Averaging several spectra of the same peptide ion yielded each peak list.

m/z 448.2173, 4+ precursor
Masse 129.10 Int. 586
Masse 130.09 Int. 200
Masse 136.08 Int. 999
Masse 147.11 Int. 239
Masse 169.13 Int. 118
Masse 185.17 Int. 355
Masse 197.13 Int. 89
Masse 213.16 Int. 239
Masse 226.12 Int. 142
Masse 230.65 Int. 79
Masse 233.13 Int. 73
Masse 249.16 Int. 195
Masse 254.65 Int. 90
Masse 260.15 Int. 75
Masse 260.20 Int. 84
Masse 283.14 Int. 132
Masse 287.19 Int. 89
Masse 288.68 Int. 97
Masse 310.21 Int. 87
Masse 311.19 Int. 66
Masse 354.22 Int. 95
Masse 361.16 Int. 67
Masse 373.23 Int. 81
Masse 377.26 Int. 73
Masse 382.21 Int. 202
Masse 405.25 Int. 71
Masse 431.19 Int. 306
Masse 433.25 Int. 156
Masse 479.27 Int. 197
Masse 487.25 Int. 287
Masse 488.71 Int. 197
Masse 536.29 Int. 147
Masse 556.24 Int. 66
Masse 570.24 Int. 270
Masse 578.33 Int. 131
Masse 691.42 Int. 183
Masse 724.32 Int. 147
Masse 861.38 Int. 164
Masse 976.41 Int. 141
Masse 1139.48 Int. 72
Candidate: MKLYIYDHCPYCLK (prob. 90%)
Formula: C83H124N18O20S3
Calculated mass: 1788.8401 Da
Explained intensity: 35%
Bonds covered: 5 of 13
Protein match: Glutaredoxin 2 (grxB, P0AC59)
Species: Escherichia coli
Fragment ions: 136.08 imm(Y), 129.10 y1-H2O, 147.11 y1, 130.09 y1-NH3, 536.29 b4, 260.20 y2, 373.23 b3, 260.15 b2, 405.25 internal-KLY

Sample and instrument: The sample was taken from Escherichia coli. Precursors were fragmented using HCD.